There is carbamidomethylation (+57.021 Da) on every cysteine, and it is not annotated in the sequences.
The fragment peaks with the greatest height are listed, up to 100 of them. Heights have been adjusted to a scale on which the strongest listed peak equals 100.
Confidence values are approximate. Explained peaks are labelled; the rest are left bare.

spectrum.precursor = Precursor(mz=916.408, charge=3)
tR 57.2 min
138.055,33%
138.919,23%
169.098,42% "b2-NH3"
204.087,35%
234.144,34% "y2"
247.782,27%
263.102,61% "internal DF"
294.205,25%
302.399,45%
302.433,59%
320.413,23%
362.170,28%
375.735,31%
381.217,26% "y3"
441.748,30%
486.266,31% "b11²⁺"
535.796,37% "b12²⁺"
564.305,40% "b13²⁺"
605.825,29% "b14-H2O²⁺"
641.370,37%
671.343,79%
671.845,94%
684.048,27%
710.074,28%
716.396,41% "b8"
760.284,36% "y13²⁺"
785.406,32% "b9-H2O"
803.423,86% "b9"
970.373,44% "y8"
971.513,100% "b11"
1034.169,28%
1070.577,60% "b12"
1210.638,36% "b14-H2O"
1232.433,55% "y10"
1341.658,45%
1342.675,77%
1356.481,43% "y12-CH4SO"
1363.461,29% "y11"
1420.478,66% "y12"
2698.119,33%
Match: KGISTSAASPAVGTVGMDM[Oxidation]DEDDDFSK
Confidence: high, 85%
Alternative assignments: none
Chemical formula: C112H179N29O47S2 | Theoretical neutral mass: 2746.1950 Da | Bond coverage: 12 of 26 | Source protein: Apolipoprotein B-100 (APOB, P04114) | Measured neutral mass: 2746.202 Da | Stretches of unproven order: K1-A8, P10-A11, D18-M19, D20-D24, S26-K27

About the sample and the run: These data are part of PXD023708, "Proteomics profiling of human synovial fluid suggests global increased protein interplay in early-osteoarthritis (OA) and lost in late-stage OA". Species sampled: Homo sapiens. Cleaved with trypsin. The instrument in this experiment was Q Exactive HF-X; ions were fragmented by HCD.